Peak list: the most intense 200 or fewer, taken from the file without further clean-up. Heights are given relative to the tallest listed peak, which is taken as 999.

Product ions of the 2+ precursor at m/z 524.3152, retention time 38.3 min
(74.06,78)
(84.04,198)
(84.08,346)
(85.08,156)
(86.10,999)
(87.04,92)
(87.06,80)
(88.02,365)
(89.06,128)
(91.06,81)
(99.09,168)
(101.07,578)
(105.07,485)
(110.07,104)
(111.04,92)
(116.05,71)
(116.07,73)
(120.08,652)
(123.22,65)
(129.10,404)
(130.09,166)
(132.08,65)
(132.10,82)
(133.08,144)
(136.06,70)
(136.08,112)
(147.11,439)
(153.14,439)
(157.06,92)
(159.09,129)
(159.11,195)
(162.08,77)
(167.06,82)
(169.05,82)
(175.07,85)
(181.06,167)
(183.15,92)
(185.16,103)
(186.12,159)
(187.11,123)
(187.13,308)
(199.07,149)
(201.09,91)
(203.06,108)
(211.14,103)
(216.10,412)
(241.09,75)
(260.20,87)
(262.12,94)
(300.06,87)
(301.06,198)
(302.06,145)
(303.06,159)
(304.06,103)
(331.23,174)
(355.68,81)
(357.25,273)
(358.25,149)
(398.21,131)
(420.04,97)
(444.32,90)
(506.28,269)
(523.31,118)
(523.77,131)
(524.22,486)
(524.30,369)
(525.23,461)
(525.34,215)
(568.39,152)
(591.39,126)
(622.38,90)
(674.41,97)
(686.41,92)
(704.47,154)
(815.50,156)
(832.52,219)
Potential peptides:
#1 SQQLFLALK	99%
Molecular formula: C49H82N12O13
Theoretical neutral mass: 1046.6124 Da
Precursor error: +3.3 ppm
Explained intensity: 37%
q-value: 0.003
Organism: Homo sapiens
Observed mass: 1046.616 Da
Stretches of unproven order: S1-Q2
Ions assigned:
- imm. Q-NH3, 84.04
- imm. K-NH3, 84.08
- imm. L/I, 86.10
- imm. Q, 101.07
- imm. F, 120.08
- y1-H2O, 129.10
- y1-NH3, 130.09
- y1, 147.11
- b2-NH3, 199.07
- b2, 216.10
- y2, 260.20
- y3, 331.23
- y4, 444.32
- y5, 591.39
- y6, 704.47
- y7-NH3, 815.50
- y7, 832.52

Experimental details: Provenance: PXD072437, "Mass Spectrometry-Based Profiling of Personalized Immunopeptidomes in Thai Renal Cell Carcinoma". The sample was taken from Homo sapiens. Immunopeptidomes of renal cell carcinoma tumours from 13 patients were profiled to find tumour-specific HLA class I ligands and neoantigens. Patient exome sequencing gave personalised protein databases. Peptides were identified by database search and de novo sequencing, and each tumour's peptides were fractionated and run as a fraction series. The sample: material: kidney tumour tissue; clinical group: renal cell carcinoma; extract: HLA class I immunopeptides (W6/32 immunoprecipitation); fraction: 5. No enzymatic digestion preceded the measurement of these peptides. MS used: Q Exactive HF.